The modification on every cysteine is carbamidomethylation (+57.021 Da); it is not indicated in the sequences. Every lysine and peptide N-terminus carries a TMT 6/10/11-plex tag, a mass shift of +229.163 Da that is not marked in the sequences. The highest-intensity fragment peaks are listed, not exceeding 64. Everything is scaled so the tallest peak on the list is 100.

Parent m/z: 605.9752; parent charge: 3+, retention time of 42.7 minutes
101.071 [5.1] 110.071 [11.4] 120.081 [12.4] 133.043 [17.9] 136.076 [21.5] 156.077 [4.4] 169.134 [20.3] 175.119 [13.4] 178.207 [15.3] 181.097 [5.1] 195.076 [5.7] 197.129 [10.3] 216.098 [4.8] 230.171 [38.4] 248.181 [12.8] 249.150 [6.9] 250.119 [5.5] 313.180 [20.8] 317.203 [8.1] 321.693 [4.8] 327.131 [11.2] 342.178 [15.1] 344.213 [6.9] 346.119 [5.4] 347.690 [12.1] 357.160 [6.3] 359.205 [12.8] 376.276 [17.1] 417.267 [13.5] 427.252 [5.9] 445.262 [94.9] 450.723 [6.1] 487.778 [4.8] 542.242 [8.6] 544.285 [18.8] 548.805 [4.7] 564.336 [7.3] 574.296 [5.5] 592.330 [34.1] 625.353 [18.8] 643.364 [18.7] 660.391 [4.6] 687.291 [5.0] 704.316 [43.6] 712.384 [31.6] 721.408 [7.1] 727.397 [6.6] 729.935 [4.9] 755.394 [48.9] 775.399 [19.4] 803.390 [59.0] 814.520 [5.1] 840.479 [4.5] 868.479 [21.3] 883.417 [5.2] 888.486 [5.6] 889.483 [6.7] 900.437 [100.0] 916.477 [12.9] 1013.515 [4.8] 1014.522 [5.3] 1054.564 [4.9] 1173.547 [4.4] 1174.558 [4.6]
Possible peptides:
* SQPTCLPVCGQPSR | 0.99
Modifications: only the fixed ones; Chemical formula: C72[13C]4H127N22[15N]O24S2; Calculated mass: 1814.8970 Da; Matched intensity: 60%; Source protein: Mannan binding lectin serine peptidase 1 (MASP1, A0ABI7ZWP4); Protein positions: 428-441; Taxon: Felis catus; Residues whose order the peaks leave open: P3-T4, P7-V8, G10-Q11, P12-S13
Peak labels:
| m/z | ion |
|---|---|
| 101.071 | imm. Q |
| 133.043 | imm. C(cam) |
| 169.134 | PV-28 internal |
| 175.119 | y1 |
| 197.129 | PV internal |
| 230.171 | tag ion |
| 317.203 | b1 |
| 342.178 | y3-17 |
| 346.119 | CGQ internal |
| 357.160 | PVC internal |
| 359.205 | y3 |
| 417.267 | a2 |
| 427.252 | b2-18 |
| 445.262 | b2 |
| 450.723 | y8^2 |
| 542.242 | PVCGQ internal |
| 544.285 | y5 |
| 625.353 | b4-18 |
| 643.364 | b4 |
| 687.291 | y6-17 |
| 704.316 | y6 |
| 775.399 | a5 |
| 803.390 | b5 |
| 883.417 | y8-17 |
| 888.486 | a6 |
| 900.437 | y8 |
| 916.477 | b6 |
| 1173.547 | y10 |
| 1174.558 | y10+i |

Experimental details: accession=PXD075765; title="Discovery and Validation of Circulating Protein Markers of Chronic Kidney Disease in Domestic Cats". The material is from Felis catus. The proteins underwent trypsin digestion. Acquisition instrument: Orbitrap Fusion Lumos.